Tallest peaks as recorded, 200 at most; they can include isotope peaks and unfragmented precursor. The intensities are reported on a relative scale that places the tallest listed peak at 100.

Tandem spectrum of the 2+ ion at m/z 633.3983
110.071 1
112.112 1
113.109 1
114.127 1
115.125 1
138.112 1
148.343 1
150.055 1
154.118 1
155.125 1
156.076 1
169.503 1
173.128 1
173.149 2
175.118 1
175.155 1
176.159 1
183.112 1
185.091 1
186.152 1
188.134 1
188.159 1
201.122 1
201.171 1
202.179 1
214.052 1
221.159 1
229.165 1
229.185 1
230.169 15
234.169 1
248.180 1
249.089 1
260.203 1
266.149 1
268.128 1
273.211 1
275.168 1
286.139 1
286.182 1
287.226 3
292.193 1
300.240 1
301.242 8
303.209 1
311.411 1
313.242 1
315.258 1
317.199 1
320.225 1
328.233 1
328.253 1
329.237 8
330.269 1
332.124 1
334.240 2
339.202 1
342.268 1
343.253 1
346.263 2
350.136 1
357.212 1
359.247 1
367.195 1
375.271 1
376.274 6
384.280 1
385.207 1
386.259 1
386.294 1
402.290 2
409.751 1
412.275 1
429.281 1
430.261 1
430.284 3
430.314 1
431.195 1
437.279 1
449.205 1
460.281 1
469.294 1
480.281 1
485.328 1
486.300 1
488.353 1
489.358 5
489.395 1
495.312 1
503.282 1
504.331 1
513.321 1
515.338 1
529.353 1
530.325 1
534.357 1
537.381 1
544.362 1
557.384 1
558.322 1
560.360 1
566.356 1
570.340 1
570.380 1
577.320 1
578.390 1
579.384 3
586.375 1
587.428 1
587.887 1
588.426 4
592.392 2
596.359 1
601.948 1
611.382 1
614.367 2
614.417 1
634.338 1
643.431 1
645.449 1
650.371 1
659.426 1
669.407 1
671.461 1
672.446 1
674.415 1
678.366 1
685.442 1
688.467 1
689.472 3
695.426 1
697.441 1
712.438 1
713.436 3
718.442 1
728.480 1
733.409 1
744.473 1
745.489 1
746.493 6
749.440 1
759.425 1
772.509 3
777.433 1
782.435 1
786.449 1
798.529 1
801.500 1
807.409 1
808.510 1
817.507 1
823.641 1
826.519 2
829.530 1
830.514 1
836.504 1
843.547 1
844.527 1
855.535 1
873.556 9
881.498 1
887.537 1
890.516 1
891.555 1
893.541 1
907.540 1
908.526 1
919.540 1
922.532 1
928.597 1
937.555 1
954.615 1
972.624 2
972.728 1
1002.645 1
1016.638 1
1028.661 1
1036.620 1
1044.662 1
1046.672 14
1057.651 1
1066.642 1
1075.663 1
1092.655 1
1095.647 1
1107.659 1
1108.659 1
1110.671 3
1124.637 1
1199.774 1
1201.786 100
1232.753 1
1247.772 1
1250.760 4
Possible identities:
1. [TMT6plex]-VTM[Oxidation]TVLK[TMT6plex] (99%)
Mods: a TMT 6/10/11-plex tag on the N-terminus, oxidation on M3 and a TMT 6/10/11-plex tag on K7 | Chemical formula: C51[13C]8H106N10[15N]2O15S | Calculated monoisotopic mass: 1264.7830 Da | Error: -0.8 ppm | Matched intensity: 32% | Bond coverage: 6 of 6 | Source protein: Vitellogenin (NEMVEDRAFT_v1g205229, A7S177) | Taxon: Nematostella vectensis | Neutral mass: 1264.782 Da | Residues the ladder does not order: none
Ions assigned: 376.27 y1, 489.36 y2, 588.43 y3, 689.47 y4, 836.50 y5, 937.56 y6, 329.24 b1, 430.28 b2, 577.32 b3, 678.37 b4, 777.43 b5, 890.52 b6, 359.25 y1-NH3, 671.46 y4-H2O, 672.45 y4-NH3, 772.51 y5-CH4SO, 409.75 y5-H2O^2+, 873.56 y6-CH4SO, 919.54 y6-H2O, 412.28 b2-H2O, 513.32 b3-CH4SO, 614.37 b4-CH4SO, 713.44 b5-CH4SO, 759.43 b5-H2O, 826.52 b6-CH4SO, 301.24 a1, 402.29 a2, 650.37 a4, 749.44 a5, 230.17 intact tag

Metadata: Material from Nematostella vectensis was analysed. Sample details: material: decellularized mesoglea (extracellular matrix). Protein cleavage by trypsin. MS used: Q Exactive.